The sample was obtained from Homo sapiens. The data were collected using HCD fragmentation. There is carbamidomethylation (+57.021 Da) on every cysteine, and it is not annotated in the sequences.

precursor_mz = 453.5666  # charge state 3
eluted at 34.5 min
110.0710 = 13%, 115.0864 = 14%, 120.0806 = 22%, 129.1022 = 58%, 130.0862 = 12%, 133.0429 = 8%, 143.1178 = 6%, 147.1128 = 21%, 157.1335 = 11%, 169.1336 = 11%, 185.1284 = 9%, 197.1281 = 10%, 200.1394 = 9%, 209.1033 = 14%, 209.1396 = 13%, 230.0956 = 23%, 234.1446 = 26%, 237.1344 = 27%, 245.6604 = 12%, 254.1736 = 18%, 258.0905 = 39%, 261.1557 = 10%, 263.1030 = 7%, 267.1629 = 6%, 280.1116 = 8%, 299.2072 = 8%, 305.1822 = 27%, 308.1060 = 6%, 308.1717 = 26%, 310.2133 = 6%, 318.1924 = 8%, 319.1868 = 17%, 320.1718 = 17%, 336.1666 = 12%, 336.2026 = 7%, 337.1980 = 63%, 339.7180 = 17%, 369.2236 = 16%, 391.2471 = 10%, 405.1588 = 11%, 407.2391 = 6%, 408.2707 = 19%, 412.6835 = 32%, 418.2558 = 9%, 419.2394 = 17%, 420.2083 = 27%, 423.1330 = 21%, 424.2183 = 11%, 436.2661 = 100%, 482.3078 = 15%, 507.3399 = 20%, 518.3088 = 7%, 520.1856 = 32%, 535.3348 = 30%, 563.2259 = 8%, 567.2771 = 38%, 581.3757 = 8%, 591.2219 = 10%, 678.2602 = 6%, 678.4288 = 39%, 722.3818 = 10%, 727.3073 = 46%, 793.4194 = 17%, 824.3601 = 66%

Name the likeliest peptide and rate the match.
1. KAHVVPCFDASK (0.99)

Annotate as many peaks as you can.
110.0710 immonium H | 120.0806 immonium F | 129.1022 y1-H2O+ | 130.0862 y1-NH3+ | 133.0429 immonium C(cam) | 147.1128 y1+ | 169.1336 internal VP-CO | 197.1281 internal VP | 200.1394 b2+ | 209.1033 internal AH | 209.1396 internal HV-CO | 230.0956 internal PC-CO | 234.1446 y2+ | 237.1344 internal HV | 258.0905 internal PC | 263.1030 internal FD | 280.1116 internal CF-CO | 305.1822 y3+ | 308.1060 internal CF | 308.1717 internal AHV | 319.1868 b3-H2O+ | 320.1718 b3-NH3+ | 336.2026 internal HVV | 337.1980 b3+ | 405.1588 internal PCF | 407.2391 internal AHVV | 408.2707 a4+ | 412.6835 y7++ | 418.2558 b4-H2O+ | 419.2394 b4-NH3+ | 420.2083 y4+ | 423.1330 internal CFD | 436.2661 b4+ | 507.3399 a5+ | 518.3088 b5-NH3+ | 520.1856 internal PCFD | 535.3348 b5+ | 567.2771 y5+ | 591.2219 internal PCFDA | 727.3073 y6+ | 824.3601 y7+

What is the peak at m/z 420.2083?
m/z 420.2083 represents y4+, namely the last 4 residues (DASK), charge 1+.